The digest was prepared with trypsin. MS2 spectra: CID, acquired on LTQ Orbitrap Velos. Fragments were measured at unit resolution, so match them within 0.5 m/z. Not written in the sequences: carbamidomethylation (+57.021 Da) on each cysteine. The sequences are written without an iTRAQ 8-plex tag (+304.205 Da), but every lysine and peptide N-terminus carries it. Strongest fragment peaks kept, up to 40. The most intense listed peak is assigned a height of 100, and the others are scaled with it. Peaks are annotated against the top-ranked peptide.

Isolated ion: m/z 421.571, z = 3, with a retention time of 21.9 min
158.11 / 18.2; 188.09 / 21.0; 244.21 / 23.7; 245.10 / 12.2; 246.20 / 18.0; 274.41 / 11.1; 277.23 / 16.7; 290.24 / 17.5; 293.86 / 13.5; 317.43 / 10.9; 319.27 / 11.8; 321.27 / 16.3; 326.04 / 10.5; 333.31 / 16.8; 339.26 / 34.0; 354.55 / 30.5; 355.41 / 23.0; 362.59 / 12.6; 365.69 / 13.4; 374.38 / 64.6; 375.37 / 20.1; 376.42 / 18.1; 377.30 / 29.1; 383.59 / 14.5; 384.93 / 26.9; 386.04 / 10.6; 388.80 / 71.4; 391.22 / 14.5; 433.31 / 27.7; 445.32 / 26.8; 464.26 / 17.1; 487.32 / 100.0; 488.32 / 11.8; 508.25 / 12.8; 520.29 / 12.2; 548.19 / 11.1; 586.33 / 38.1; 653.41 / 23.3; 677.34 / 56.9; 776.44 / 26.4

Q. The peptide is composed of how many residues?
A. Residues: 8.

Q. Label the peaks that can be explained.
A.
158.11 y1-NH3
244.21 y4²⁺
246.20 y2
293.86 y5²⁺
339.26 b3²⁺
374.38 y3
375.37 y3 iso1
388.80 b4²⁺
433.31 b1
445.32 b5²⁺
487.32 y4
488.32 y4 iso1
520.29 a2
586.33 y5
677.34 b3
776.44 b4

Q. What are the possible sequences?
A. QDEVLQAR (99%)